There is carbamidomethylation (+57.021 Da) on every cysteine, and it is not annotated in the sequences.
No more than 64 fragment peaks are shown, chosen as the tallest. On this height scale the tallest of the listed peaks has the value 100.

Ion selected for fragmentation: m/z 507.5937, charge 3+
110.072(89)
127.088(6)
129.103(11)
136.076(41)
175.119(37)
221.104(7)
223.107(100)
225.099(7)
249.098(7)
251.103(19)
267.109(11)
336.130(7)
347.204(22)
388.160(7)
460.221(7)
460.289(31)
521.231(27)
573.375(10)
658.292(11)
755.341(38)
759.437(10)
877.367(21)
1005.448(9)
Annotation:
175.12,y(1)
347.20,y(3)
460.29,y(4)
573.38,y(5)
759.44,y(7)
877.37,b(8)
Best match: SRTDNTSDALLTAR (99%)
Matched intensity: 24%; Cleavages seen: 6 of 13; Neutral mass: 1519.759 Da; Order not fixed by the main ion series: S1-S7, T12-A13

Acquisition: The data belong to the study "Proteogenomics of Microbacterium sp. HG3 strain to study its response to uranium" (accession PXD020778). Sample from Microbacterium sp. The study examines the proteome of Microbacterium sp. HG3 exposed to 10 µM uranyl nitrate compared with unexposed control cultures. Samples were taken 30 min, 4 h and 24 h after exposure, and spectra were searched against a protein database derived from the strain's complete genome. Proteins were separated by SDS-PAGE, gel bands were excised and digested with trypsin, and peptides were analysed by nanoLC-MS/MS with a 180-min gradient on a Q Exactive HF. Sample details: strain: HG3. The digest was prepared with trypsin. The mass spectrometer used for acquisition was Q Exactive HF.